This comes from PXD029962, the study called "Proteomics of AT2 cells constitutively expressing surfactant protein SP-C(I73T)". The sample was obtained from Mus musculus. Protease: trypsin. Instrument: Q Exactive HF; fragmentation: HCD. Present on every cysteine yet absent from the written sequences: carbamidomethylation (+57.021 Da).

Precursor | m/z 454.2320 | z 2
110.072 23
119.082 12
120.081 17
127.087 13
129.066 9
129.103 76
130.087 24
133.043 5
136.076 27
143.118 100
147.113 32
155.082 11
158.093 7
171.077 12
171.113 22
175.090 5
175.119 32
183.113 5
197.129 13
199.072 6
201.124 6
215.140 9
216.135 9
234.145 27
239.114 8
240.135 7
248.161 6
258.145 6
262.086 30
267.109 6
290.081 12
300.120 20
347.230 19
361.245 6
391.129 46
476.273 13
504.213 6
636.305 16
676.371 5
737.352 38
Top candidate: AVTCEISK
Estimated probability: 99%
Elemental formula: C37H66N10O14S; Precursor error: +1.5 ppm; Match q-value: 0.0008; Source protein: Tapasin-related protein (Tapbpl, Q8VD31); Protein positions: 123-130; Protein's organism: Mus musculus; Precursor neutral mass: 906.449 Da; Stretches of unproven order: A1-V2
Assigned peaks: y(1) = 147.11, y(2) = 234.15, y(3) = 347.23, y(4) = 476.27, y(5) = 636.31, y(6) = 737.35, b(2) = 171.11, y(1)-H2O = 129.10, y(1)-NH3 = 130.09, y(2)-H2O = 216.14, a(2) = 143.12, int(VT-H2O) = 183.11, int(VT) = 201.12, int(TC) = 262.09, int(CE) = 290.08, int(TCE) = 391.13, int(TCEI) = 504.21, immonium C(cam) = 133.04